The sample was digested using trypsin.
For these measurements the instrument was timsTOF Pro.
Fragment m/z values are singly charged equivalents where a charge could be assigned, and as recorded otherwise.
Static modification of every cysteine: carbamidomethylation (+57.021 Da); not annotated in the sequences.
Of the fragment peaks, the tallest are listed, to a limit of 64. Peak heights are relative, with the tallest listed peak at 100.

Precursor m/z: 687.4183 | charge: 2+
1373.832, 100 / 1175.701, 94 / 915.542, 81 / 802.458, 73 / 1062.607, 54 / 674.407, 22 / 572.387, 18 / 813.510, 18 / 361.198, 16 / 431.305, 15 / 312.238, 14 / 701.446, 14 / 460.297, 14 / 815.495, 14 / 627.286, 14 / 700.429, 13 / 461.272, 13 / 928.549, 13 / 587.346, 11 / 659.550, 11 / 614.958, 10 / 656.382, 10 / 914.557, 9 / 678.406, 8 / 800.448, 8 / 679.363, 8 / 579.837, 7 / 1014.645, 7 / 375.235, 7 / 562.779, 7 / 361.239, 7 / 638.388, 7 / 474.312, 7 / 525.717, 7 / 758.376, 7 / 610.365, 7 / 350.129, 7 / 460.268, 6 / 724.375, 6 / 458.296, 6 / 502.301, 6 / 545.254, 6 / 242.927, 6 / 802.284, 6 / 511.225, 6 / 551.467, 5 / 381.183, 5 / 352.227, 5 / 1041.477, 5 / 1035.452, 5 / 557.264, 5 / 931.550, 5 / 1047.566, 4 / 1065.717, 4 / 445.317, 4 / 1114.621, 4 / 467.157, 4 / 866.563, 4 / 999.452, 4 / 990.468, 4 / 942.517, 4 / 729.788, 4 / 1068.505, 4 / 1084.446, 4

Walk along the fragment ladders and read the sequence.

Charge 2+ and m/z 687.4183 put the neutral mass of the precursor at 1372.822 Da.

The y ladder begins at 19.018 (water plus a proton) and is read from the C-terminus:
y2 361.198: +342.180 = a mass that would fit R + W
y3 460.268: +99.070 = V
y? 674.407: +214.139 = a mass that would fit L/I + T
y? 802.458: +128.051 = Q
y? 915.542: +113.084 = L/I
y? 1062.607: +147.065 = F
y? 1175.701: +113.094 = L/I
From: last y ion; to: whole peptide (MH+); difference: 198.13 = a gap consistent with V + V

Series: b; read from: N-terminus; start: a proton (1.007):
b? 572.387: +571.380 = residues not identified by this step
b? 700.429: +128.042 = Q
b? 914.557: +214.128 = a mass that would fit L/I + T
Difference between MH+ less water and the last b ion: 441.26 = residues not identified by this step

The steps fix <198.13>LFLQ<214.128>V<342.180>, where a mass stands for residues that they leave open. Leu and Ile weigh the same, so both are written L.

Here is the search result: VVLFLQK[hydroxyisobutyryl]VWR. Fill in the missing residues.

VV accounts for the 198.13 gap (calc. 198.137).
K[hydroxyisobutyryl] accounts for the 214.128 gap (calc. 214.132).
WR accounts for the 342.180 gap (calc. 342.180).
The peptide's calculated mass is 1372.823 Da.

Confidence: good
Peak labels: 361.198 y2, 460.268 y3, 502.301 LFLQ internal, 572.387 b5, 579.837 y8-17^2, 674.407 y4, 678.406 precursor-18^2, 700.429 b6, 802.458 y5, 914.557 b7, 915.542 y6, 1062.607 y7, 1175.701 y8, 1373.832 precursor